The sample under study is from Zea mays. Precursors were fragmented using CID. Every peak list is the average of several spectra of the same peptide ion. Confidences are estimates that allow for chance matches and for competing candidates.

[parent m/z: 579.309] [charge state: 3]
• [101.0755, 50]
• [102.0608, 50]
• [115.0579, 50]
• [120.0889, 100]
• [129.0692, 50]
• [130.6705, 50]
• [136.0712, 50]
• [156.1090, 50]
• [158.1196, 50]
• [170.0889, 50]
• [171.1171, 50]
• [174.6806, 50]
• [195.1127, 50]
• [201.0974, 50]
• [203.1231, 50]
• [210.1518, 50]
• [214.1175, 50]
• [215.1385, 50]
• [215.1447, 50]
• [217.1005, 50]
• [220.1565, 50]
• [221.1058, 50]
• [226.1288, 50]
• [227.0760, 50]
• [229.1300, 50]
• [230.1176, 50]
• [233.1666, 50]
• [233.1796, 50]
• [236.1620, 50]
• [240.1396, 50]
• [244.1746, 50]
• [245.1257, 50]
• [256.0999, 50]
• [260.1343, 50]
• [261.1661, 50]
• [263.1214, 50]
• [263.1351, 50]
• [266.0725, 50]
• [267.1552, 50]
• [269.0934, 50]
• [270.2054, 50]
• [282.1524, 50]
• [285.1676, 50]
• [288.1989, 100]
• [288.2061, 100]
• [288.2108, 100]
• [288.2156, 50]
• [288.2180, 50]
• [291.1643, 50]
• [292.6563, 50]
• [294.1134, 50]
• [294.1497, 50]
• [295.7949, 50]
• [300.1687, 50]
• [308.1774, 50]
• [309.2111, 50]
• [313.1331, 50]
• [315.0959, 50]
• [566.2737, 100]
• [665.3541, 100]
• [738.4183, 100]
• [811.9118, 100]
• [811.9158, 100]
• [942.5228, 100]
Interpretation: IFQRPVSNEVYDLR
Reliability: 0.90
Elemental formula: C78H122N22O23 | Calculated monoisotopic mass: 1734.9053 Da | Bonds covered: 6 of 13
Peak labels: y2 (288.2061); y4 (566.2737); y5 (665.3541); y13++ (811.9158); b8 (942.5228); a2 (233.1666); b2 (261.1661)